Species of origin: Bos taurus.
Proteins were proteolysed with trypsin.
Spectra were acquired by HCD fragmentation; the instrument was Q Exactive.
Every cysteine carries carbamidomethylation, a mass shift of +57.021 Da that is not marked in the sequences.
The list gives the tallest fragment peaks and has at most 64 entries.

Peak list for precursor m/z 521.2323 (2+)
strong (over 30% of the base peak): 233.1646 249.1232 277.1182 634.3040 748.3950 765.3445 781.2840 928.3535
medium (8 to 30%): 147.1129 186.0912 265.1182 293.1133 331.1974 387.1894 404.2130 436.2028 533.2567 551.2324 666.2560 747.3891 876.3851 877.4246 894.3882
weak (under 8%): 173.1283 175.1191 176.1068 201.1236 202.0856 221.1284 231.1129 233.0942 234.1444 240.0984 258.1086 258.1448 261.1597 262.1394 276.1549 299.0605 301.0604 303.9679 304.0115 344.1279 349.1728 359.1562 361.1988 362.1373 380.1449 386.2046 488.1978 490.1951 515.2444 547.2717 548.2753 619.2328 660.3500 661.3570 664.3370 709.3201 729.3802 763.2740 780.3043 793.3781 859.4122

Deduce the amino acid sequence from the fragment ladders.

Given a precursor m/z of 521.2323 and a charge of 2+, the neutral mass equals 1040.450 Da.

y series, C-terminal end first, starting from the mass of water plus a proton (19.018):
y1 147.1129: +128.0951 = K
y2 276.1549: +129.0420 = E
y3 404.2130: +128.0581 = Q
y4 533.2567: +129.0437 = E
y5 634.3040: +101.0473 = T
y6 765.3445: +131.0405 = M
y7 894.3882: +129.0437 = E
Last y ion to whole peptide (MH+): 147.07 = F

We match the spectrum to FEMTEQEK, calculated mass 1040.448 Da.

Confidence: 99%
Identified fragments: y1 (147.1129), internal-MT (233.0942), internal-EQ-H2O (240.0984), a2 (249.1232), internal-EQ (258.1086), y2-H2O (258.1448), y2 (276.1549), b2 (277.1182), internal-EMT-H2O (344.1279), internal-TEQ (359.1562), internal-EMT (362.1373), y3-H2O (386.2046), y3-NH3 (387.1894), y3 (404.2130), internal-TEQE (488.1978), internal-MTEQ (490.1951), y4-H2O (515.2444), y4 (533.2567), y5 (634.3040), y6 (765.3445), y7 (894.3882)
Looks chimeric with: LFDDDSSDK (2+), giving b2 (261.1597), y2 (262.1394), y3 (349.1728), y4 (436.2028), y5 (551.2324), y6 (666.2560), b7 (780.3043), y7 (781.2840), y8 (928.3535)